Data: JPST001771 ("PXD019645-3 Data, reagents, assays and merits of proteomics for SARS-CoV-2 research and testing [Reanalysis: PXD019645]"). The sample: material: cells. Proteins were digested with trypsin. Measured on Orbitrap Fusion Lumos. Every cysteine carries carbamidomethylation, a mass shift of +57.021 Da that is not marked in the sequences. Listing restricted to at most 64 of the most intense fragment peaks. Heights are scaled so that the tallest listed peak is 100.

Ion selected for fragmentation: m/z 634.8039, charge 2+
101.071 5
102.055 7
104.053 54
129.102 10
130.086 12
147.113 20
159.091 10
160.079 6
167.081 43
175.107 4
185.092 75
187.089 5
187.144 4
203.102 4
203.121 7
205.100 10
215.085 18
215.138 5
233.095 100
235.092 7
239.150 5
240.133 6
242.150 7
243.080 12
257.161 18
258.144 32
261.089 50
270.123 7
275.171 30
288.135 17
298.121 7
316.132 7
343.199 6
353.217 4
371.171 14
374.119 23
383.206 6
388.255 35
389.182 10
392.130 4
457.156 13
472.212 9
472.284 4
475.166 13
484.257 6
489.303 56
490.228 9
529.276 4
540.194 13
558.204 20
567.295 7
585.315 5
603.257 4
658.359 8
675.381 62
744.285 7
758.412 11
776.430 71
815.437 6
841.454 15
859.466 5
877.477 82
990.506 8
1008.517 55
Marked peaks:
* 147.11 = y1 +K
* 275.17 = y2 +Q
* 388.26 = y3 +L
* 489.30 = y4 +T
* 675.38 = y5 +W
* 776.43 = y6 +T
* 877.48 = y7 +T
* 1008.52 = y8 +M
* 261.09 = b2 +EM
* 392.13 = b3 +M
* 129.10 = y1-H2O
* 130.09 = y1-NH3
* 257.16 = y2-H2O
* 258.14 = y2-NH3
* 658.36 = y5-NH3
* 758.41 = y6-H2O
* 859.47 = y7-H2O
* 990.51 = y8-H2O
* 243.08 = b2-H2O
* 374.12 = b3-H2O
* 475.17 = b4-H2O
* 102.06 = a1
* 233.10 = a2
* 175.11 = internal-TT-CO
* 185.09 = internal-TT-H2O
* 187.14 = internal-TL-CO
* 203.10 = internal-TT
* 215.14 = internal-TL
* 242.15 = internal-LQ
* 270.12 = internal-TW-H2O
* 288.14 = internal-TW
* 343.20 = internal-TLQ
* 371.17 = internal-TTW-H2O
* 389.18 = internal-TTW
* 490.23 = internal-TTWT
* 529.28 = internal-WTLQ
* 101.07 = Q immonium
* 104.05 = M immonium
* 159.09 = W immonium
Plausible peptides:
- EMMTTWTLQK, probability 0.99
Calculated mass: 1267.5941 Da; Error: -0.7 ppm; Matched intensity: 80%; Cleavages seen: 8 of 9; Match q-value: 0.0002